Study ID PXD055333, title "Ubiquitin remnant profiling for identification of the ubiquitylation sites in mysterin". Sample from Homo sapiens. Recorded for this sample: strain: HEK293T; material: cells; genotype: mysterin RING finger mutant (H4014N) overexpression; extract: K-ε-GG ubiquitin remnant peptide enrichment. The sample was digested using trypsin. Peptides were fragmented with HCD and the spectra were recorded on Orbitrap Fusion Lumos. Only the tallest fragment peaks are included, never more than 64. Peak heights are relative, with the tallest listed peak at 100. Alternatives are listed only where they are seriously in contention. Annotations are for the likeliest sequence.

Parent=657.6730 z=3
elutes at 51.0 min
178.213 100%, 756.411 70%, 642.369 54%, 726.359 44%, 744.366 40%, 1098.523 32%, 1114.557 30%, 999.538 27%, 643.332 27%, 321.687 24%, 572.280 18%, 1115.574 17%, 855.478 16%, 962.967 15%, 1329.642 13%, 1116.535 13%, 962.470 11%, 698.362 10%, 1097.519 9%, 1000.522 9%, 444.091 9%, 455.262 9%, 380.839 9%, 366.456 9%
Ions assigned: [(642.37, "y4"), (321.69, "y4^2+"), (756.41, "y5 +N"), (855.48, "y6 +V"), (999.54, "y8 +GS"), (1114.56, "y9 +D"), (572.28, "b5"), (744.37, "b7 +AT"), (1116.54, "b11"), (1329.64, "b13 +VN"), (726.36, "b7-H2O"), (1098.52, "b11-H2O")]
Hits:
#1 HGLTYATIDGSVNPK[+114.0429]QR - secure, 99%
Modified residues: a diglycine remnant of ubiquitin on K15
Calculated monoisotopic mass: 1969.9970 Da
Matched intensity: 62%
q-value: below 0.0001
Protein: Transcription termination factor 2 (TTF2, Q9UNY4)
Order taken from the database: H1-Y5, A6-T7, G10-S11, P14-R17